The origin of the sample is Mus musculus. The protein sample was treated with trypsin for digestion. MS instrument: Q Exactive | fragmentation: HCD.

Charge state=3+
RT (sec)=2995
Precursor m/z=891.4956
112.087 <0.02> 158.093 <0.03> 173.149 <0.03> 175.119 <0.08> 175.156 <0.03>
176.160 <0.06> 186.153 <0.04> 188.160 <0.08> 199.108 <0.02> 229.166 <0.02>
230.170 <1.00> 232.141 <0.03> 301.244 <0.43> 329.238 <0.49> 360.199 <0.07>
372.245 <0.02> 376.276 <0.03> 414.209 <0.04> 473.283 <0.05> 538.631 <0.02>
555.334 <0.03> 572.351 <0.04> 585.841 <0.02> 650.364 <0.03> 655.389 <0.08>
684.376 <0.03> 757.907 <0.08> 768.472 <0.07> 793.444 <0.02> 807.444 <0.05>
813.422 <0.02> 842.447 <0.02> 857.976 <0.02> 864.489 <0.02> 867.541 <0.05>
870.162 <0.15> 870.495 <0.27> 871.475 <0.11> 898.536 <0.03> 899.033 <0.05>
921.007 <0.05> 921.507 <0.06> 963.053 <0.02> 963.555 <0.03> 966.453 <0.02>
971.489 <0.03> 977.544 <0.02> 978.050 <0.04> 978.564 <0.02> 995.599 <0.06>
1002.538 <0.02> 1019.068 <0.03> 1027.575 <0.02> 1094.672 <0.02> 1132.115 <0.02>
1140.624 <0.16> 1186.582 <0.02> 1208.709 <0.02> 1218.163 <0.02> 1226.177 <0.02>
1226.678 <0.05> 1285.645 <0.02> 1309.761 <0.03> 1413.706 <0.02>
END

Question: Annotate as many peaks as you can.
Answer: 175.119 y1 +R | 232.141 y2 +G | 360.199 y4 +GA | 473.283 y5 +L | 572.351 y6 +V | 329.238 b1 +[+229.1629]-V | 555.334 b3 +PE | 684.376 b4 +E | 813.422 b5 +E | 585.841 b6^2+ +K[+229.1629] | 650.364 b7^2+ +E | 757.907 b9^2+ +TN | 807.444 b10^2+ +V | 871.475 b11^2+ +Q | 921.007 b12^2+ +V | 977.544 b13^2+ +L | 158.093 y1-NH3 | 655.389 y7-CH4SO | 768.472 y8-CH4SO | 867.541 y9-CH4SO | 995.599 y10-CH4SO | 1094.672 y11-CH4SO | 1208.709 y12-CH4SO | 1309.761 y13-CH4SO | 301.244 a1 | 870.162 prec-CH4SO^3+ | 842.447 int PEEEK[+229.1629] | 971.489 int PEEEK[+229.1629]E | 112.087 Imm-R-NH3 | 230.170 tag ion | 870.495 prec-CH4SO^3+ M+1 | 921.507 b12^2+ M+1 | 978.050 b13^2+ M+1

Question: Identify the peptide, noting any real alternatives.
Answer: [+229.1629]-VPEEEK[+229.1629]ETNVQVLM[+15.9949]VLGAGR
Estimated confidence: firm, 99%

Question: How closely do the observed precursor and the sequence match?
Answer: The computed m/z is 891.4946; the error is therefore +1.1 ppm.